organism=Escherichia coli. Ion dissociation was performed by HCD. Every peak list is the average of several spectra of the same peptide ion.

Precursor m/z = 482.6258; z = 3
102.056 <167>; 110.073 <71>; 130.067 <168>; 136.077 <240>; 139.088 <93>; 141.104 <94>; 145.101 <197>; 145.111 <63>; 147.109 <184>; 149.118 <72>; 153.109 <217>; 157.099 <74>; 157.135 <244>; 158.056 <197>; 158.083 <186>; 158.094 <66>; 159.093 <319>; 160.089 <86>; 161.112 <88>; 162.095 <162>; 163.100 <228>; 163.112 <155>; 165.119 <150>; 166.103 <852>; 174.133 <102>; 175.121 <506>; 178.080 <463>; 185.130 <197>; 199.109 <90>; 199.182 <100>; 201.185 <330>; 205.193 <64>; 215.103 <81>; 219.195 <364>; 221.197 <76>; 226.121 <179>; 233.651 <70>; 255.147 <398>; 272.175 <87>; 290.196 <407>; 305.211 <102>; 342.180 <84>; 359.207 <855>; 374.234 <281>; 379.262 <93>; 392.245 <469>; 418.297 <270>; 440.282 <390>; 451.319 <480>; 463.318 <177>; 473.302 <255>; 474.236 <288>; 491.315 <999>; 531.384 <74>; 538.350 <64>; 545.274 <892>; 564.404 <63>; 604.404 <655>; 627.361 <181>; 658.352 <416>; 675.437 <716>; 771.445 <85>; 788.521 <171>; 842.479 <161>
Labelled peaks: 175.12 y1 +R | 272.18 y2 +P | 359.21 y3 +S | 474.24 y4 +D | 545.27 y5 +A | 658.35 y6 +L | 771.45 y7 +L | 842.48 y8 +A | 392.25 b1 +(+304.21)-S | 491.32 b2 +V | 604.40 b3 +I | 675.44 b4 +A | 788.52 b5 +L | 158.09 y1-NH3 | 255.15 y2-NH3 | 342.18 y3-NH3 | 473.30 b2-H2O | 463.32 a2 | 157.14 internal-IA-CO | 185.13 internal-IA | 305.21 cleaved tag
ID: (+304.21)-SVIALLADSPR
P(correct): 99%
PTMs: an iTRAQ 8-plex tag on the N-terminus
Formula: C57[13C]7H112N17[15N]O19
Intensity explained: 49%
Backbone bonds with an ion: 10 of 10
From protein: Cyclic di-GMP-binding protein (bcsB, P37652)
Protein positions: 676-686
Organism: Escherichia coli
Residues the ladder does not order: none